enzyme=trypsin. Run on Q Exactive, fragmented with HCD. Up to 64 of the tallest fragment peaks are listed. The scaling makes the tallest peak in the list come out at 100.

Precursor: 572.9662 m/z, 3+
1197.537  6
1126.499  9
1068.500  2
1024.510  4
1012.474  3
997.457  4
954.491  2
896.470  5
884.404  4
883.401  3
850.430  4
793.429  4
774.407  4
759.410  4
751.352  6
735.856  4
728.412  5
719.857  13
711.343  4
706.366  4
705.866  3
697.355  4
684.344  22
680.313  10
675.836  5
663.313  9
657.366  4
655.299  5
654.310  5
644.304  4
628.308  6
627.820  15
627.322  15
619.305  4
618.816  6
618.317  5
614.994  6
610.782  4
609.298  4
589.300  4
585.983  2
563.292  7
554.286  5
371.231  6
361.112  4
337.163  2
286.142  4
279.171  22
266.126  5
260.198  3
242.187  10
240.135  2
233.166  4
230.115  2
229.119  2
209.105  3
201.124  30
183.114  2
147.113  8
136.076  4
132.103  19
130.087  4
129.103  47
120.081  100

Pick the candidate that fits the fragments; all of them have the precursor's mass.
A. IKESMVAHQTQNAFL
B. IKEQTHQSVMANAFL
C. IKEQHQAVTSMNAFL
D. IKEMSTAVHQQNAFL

A, that is, IKESMVAHQTQNAFL.

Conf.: 0.99
Interpreted peaks: 120.081 = imm(F); 132.103 = y1; 209.105 = AH internal; 230.115 = QT internal; 242.187 = b2; 266.126 = HQ internal; 279.171 = y2; 337.163 = AHQ internal; 371.231 = b3; 554.286 = b10-H2O^2+; 563.292 = b10^2+; 589.300 = b5; 618.317 = b11-H2O^2+; 618.816 = b11-H2O^2+ 13C; 627.322 = b11^2+; 627.820 = b11^2+ 13C; 675.836 = b12-NH3^2+; 684.344 = b12^2+; 711.343 = b13-NH3^2+; 719.857 = b13^2+; 759.410 = b7; 896.470 = b8